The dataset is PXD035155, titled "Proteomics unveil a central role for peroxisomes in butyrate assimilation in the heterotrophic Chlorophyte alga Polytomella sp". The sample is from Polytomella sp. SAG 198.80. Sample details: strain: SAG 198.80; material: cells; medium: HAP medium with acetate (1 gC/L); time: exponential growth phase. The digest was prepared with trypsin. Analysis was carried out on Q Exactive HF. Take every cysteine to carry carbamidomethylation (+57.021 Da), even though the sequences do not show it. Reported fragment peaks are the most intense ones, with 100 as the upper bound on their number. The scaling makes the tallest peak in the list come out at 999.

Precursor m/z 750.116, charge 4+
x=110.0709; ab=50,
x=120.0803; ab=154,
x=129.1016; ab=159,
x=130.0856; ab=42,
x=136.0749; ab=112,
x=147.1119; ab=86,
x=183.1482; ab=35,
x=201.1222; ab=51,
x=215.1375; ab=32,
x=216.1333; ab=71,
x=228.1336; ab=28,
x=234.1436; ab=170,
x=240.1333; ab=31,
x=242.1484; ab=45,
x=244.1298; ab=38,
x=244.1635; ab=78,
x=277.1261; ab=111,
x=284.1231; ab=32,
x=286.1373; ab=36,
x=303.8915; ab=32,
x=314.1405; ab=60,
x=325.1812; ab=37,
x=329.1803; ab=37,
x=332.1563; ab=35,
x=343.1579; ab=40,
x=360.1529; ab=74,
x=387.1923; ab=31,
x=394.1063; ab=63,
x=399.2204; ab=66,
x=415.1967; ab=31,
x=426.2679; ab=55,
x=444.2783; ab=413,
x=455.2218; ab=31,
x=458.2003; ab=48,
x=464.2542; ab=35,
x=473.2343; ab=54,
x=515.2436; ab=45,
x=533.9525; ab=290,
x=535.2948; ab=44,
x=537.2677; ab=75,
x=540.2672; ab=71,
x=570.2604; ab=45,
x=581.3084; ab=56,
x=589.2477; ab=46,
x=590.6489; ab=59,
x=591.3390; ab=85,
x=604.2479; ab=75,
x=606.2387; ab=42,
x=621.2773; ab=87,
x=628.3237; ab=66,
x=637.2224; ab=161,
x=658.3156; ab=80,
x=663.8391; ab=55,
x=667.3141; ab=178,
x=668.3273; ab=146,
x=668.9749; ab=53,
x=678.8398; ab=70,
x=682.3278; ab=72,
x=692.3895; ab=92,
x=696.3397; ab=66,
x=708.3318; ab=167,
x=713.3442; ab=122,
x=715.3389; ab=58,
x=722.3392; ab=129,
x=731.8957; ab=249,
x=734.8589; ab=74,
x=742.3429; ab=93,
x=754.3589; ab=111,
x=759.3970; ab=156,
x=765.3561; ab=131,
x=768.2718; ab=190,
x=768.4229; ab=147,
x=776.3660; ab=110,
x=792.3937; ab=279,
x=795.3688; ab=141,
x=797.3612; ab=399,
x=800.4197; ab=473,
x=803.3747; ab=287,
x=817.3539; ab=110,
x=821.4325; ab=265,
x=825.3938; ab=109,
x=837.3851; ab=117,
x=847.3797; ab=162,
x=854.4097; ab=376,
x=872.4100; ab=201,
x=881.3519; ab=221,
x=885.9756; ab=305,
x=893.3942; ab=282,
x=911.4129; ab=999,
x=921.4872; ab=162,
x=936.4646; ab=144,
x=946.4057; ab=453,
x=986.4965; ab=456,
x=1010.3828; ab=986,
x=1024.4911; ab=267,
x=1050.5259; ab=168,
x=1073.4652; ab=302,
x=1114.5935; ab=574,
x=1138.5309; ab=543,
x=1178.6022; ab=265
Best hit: KDM[Oxidation]MDMLEFAGLHGVKPM[Oxidation]IETFPLSK
Confidence in the match: tentative
Other possibilities: KDMM[Oxidation]DMLEFAGLHGVKPM[Oxidation]IETFPLSK, tentative
The site of the modification is ambiguous.
Neutral mass: 2996.435 Da
Identified fragments (best match): 1010.3828 -> b8, 800.4197 -> y14^2, 444.2783 -> y4, 533.9525 -> y14^3, 821.4325 -> y7, 1178.6022 -> y10, 731.8957 -> y13^2, 881.3519 -> b7, 768.2718 -> b6, 234.1436 -> y2, 1050.5259 -> y19-NH3^2, 637.2224 -> b5, 129.1016 -> y1-H2O, 120.0803 -> imm. F, 768.4229 -> y14-CH4SO^2, 837.3851 -> b15-H2O^2, 817.3539 -> b7-CH4SO, 692.3895 -> y6, 147.1119 -> y1, 591.3390 -> y5, 360.1529 -> int DML, 216.1333 -> a2, 394.1063 -> int DM[Oxidation]M, 590.6489 -> y16^3, 426.2679 -> y4-H2O, 110.0709 -> imm. H, 458.2003 -> b4-CH4SO, 242.1484 -> int AGL, 130.0856 -> y1-NH3, 606.2387 -> b10-NH3^2, 244.1298 -> b2